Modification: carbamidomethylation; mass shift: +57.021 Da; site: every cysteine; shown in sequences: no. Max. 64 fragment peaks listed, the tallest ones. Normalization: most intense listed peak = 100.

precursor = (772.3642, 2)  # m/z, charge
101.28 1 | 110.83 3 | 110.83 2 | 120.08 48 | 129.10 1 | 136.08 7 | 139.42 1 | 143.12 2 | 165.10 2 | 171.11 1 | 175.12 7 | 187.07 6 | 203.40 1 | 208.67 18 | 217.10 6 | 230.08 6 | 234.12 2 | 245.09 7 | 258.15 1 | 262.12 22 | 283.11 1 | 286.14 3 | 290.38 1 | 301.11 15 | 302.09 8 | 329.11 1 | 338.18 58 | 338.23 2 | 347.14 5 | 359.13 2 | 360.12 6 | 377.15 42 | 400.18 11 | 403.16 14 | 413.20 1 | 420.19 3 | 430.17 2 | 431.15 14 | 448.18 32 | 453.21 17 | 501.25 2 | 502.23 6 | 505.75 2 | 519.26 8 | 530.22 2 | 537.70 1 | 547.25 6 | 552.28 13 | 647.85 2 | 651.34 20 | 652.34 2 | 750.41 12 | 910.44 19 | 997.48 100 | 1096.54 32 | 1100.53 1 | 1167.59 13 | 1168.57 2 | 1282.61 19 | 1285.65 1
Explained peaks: 175.12 [y1]; 338.18 [y2]; 453.21 [y3]; 552.28 [y4]; 651.34 [y5]; 750.41 [y6]; 910.44 [y7]; 997.48 [y8]; 1096.54 [y9]; 1167.59 [y10]; 1282.61 [y11]; 262.12 [b2]; 377.15 [b3]; 448.18 [b4]; 547.25 [b5]; 245.09 [b2-NH3]; 359.13 [b3-H2O]; 360.12 [b3-NH3]; 430.17 [b4-H2O]; 431.15 [b4-NH3]; 530.22 [b5-NH3]; 234.12 [a2]; 420.19 [a4]; 519.26 [a5]; 143.12 [int. AV-CO]; 171.11 [int. AV]; 187.07 [int. DA]; 230.08 [int. ND]; 258.15 [int. AVS]; 286.14 [int. DAV]; 301.11 [int. NDA]; 347.14 [int. VSC]; 400.18 [int. NDAV]; 120.08 [imm F]; 136.08 [imm Y]
Shortlist:
1. FNDAVSCVVVDYR, firm
Modified residues: only the fixed ones
Mass error: +0.1 ppm
Bonds covered: 11 of 12
Source protein: Large ribosomal subunit protein uL10 (rplJ, A0A3Q8CLE1)
Neutral mass: 1542.714 Da
Order taken from the database: F1-N2

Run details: The protease used was trypsin. Setup: Q Exactive HF, HCD.